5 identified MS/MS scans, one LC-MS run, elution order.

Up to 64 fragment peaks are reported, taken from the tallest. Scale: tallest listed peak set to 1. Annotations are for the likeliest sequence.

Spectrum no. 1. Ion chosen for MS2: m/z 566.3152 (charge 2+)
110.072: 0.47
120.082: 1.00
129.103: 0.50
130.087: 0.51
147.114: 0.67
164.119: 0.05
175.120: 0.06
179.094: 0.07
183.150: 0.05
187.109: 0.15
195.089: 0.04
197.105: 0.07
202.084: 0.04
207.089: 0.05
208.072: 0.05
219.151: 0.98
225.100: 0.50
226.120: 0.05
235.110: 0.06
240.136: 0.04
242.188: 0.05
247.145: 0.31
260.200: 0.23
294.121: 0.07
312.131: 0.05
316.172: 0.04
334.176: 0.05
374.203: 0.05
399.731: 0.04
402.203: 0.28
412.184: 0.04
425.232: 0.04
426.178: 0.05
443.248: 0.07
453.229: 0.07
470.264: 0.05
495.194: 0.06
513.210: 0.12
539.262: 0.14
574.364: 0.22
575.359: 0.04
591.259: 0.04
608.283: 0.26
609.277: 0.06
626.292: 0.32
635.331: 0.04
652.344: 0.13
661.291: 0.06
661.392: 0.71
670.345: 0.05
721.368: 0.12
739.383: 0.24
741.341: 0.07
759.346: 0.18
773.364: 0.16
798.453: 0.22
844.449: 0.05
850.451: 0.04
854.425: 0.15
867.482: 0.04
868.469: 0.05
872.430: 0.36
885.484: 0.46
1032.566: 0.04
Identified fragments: 147.114 = y1+ +K; 260.200 = y2+ +I; 574.364 = y5+ +SNL; 661.392 = y6+ +S; 798.453 = y7+ +H; 399.731 = y7++; 885.484 = y8+ +S; 443.248 = y8++; 1032.566 = y9+ +F; 247.145 = b2+ +VF; 334.176 = b3+ +S; 759.346 = b7+; 872.430 = b8+ +L; 129.103 = y1-H2O+; 130.087 = y1-NH3+; 242.188 = y2-H2O+; 867.482 = y8-H2O+; 868.469 = y8-NH3+; 316.172 = b3-H2O+; 453.229 = b4-H2O+; 741.341 = b7-H2O+; 854.425 = b8-H2O+; 219.151 = a2+; 197.105 = int(SH-CO); 202.084 = int(SN); 207.089 = int(SH-H2O); 225.100 = int(SH); 235.110 = int(FS); 294.121 = int(SHS-H2O); 312.131 = int(SHS); 402.203 = int(SSNL); 426.178 = int(HSSN); 110.072 = imm H; 120.082 = imm F
Best hit: VFSHSSNLIK
Confidence in the match: 99%
Bonds covered: 8 of 9; Precursor neutral mass: 1130.616 Da; Residues the ladder does not order: S6-N7

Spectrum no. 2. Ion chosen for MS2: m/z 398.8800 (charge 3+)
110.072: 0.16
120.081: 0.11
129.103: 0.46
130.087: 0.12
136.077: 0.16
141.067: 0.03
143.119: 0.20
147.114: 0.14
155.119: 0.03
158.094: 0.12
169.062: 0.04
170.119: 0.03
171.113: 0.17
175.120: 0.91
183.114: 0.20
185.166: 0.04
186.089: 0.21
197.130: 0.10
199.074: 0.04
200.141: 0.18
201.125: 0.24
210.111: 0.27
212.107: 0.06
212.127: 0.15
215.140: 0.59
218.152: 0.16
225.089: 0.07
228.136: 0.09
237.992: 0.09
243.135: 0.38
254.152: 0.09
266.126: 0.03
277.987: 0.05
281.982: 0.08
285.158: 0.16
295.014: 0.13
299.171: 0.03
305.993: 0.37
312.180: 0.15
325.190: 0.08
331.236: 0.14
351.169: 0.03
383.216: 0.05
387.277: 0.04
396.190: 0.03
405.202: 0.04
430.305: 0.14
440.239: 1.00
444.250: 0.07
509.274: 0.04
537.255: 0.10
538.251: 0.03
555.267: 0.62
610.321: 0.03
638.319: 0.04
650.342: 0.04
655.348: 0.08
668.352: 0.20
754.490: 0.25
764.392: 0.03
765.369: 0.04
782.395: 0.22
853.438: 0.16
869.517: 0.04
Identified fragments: 175.120 = y1+ +R; 312.180 = y2+ +H; 383.216 = y3+ +A; 440.239 = y4+ +G; 555.267 = y5+ +D; 668.352 = y6+ +L; 782.395 = y7+ +N; 853.438 = y8+ +A; 243.135 = b2+ +IE; 158.094 = y1-NH3+; 212.107 = y4-NH3++; 537.255 = y5-H2O+; 650.342 = y6-H2O+; 764.392 = y7-H2O+; 765.369 = y7-NH3+; 509.274 = b5-H2O+; 215.140 = a2+; 143.119 = int(VA-CO); 171.113 = int(VA); 186.089 = int(AN); 200.141 = int(NL-CO); 228.136 = int(NL); 266.126 = int(GAH); 285.158 = int(VAN); 299.171 = int(ANL); 110.072 = imm H
Best hit: IEVANLDGAHR
Confidence in the match: 99%
Bonds covered: 9 of 10; Precursor neutral mass: 1193.618 Da; Residues the ladder does not order: I1-E2

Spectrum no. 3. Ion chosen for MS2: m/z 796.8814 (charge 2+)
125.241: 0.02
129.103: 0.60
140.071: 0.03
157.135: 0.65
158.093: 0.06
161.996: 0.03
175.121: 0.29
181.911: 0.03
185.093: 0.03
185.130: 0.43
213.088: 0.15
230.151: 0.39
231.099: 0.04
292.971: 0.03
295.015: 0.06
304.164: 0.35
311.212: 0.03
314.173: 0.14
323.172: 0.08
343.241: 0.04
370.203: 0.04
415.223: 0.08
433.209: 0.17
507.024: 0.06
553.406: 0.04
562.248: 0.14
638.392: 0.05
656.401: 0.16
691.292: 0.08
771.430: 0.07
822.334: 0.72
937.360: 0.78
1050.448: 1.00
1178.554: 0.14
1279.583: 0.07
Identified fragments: 175.121 = y1+ +R; 304.164 = y2+ +E; 433.209 = y3+ +E; 562.248 = y4+ +E; 691.292 = y5+ +E; 822.334 = y6+ +M; 937.360 = y7+ +D; 1050.448 = y8+ +L; 1178.554 = y9+ +K; 1279.583 = y10+ +T; 185.130 = b2+ +AL; 314.173 = b3+ +E; 415.223 = b4+ +T; 656.401 = b6+ +KL; 771.430 = b7+ +D; 158.093 = y1-NH3+; 638.392 = b6-H2O+; 157.135 = a2+; 213.088 = int(ET-H2O); 230.151 = int(TK); 231.099 = int(ET)
Best hit: ALETKLDMEEEER
Confidence in the match: 99%
Bonds covered: 11 of 12; Precursor neutral mass: 1591.748 Da; Residues the ladder does not order: A1-L2

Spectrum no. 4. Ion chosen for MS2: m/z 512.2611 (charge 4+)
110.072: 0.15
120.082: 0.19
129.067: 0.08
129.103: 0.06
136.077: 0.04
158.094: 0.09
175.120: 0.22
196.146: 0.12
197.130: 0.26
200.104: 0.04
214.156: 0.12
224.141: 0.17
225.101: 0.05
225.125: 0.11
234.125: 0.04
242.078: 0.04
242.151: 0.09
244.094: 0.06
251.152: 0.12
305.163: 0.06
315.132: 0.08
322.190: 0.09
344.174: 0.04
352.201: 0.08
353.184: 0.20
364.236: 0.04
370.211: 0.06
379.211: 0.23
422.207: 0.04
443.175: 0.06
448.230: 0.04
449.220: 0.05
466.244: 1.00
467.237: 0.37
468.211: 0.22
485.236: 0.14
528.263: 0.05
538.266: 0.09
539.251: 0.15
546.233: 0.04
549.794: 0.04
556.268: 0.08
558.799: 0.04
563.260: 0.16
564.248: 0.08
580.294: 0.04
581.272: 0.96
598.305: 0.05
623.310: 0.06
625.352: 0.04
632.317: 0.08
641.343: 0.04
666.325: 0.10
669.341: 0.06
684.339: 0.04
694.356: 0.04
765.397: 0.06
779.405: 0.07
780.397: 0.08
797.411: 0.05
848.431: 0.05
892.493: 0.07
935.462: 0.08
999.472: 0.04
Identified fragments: 175.120 = y1+ +R; 322.190 = y2+ +F; 379.211 = y3+ +G; 466.244 = y4+ +S; 581.272 = y5+ +D; 694.356 = y6+ +I; 765.397 = y7+ +A; 999.472 = y9+ +SM[+15.9949]; 242.151 = b2+ +QL; 370.211 = b3+ +Q; 485.236 = b4+ +D; 684.339 = b6+ +AQ; 158.094 = y1-NH3+; 305.163 = y2-NH3+; 448.230 = y4-H2O+; 449.220 = y4-NH3+; 563.260 = y5-H2O+; 564.248 = y5-NH3+; 848.431 = y8-CH4SO+; 935.462 = y9-CH4SO+; 224.141 = b2-H2O+; 225.125 = b2-NH3+; 352.201 = b3-H2O+; 353.184 = b3-NH3+; 468.211 = b4-NH3+; 538.266 = b5-H2O+; 539.251 = b5-NH3+; 666.325 = b6-H2O+; 779.405 = b7-H2O+; 780.397 = b7-NH3+; 892.493 = b8-H2O+; 558.799 = b10-H2O++; 632.317 = b11-H2O++; 214.156 = a2+; 200.104 = int(AQ); 225.101 = int(HS); 244.094 = int(QD); 251.152 = int(LH); 315.132 = int(QDA); 364.236 = int(ILH); 443.175 = int(HSM[+15.9949]A); 110.072 = imm H; 120.082 = imm F
Best hit: QLQDAQILHSM[+15.9949]AIDSGFR
Confidence in the match: 99%
Bonds covered: 12 of 17; Precursor neutral mass: 2045.015 Da; Residues the ladder does not order: Q1-L2, A5-Q6, I7-H9, S10-M11

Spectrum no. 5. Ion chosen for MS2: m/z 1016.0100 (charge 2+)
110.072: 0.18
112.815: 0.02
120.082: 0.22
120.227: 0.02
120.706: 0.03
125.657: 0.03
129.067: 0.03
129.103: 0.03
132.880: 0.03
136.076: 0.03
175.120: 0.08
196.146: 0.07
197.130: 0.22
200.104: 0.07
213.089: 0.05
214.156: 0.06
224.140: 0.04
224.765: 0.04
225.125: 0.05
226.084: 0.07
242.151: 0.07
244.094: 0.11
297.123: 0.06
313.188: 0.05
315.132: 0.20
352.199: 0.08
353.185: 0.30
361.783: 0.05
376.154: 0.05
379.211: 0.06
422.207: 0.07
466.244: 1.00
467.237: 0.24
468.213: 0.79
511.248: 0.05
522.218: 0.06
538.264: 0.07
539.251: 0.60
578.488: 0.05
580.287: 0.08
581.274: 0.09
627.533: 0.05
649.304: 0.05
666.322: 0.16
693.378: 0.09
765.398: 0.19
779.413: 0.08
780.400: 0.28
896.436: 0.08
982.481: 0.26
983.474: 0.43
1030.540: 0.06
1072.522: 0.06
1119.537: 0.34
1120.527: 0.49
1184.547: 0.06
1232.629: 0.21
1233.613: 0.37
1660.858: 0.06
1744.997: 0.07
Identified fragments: 175.120 = y1+ +R; 379.211 = y3+ +GF; 466.244 = y4+ +S; 581.274 = y5+ +D; 765.398 = y7+ +AI; 896.436 = y8+ +M; 983.474 = y9+ +S; 1120.527 = y10+ +H; 1233.613 = y11+ +L; 242.151 = b2+ +QL; 224.140 = b2-H2O+; 225.125 = b2-NH3+; 352.199 = b3-H2O+; 353.185 = b3-NH3+; 468.213 = b4-NH3+; 538.264 = b5-H2O+; 539.251 = b5-NH3+; 666.322 = b6-H2O+; 779.413 = b7-H2O+; 780.400 = b7-NH3+; 1030.540 = b9-NH3+; 214.156 = a2+; 200.104 = int(AQ); 244.094 = int(QD); 313.188 = int(AQI); 315.132 = int(QDA); 110.072 = imm H; 120.082 = imm F
Best hit: QLQDAQILHSMAIDSGFR with an M+1 precursor
Confidence in the match: 90%
Bonds covered: 10 of 17; Precursor neutral mass: 2030.005 Da (M+1 peak); Residues the ladder does not order: Q1-L2, Q3-I7, A12-I13, G16-F17

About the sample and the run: In terms of species, the sample is from Homo sapiens. Cleavage enzyme: trypsin. Fragmentation = HCD.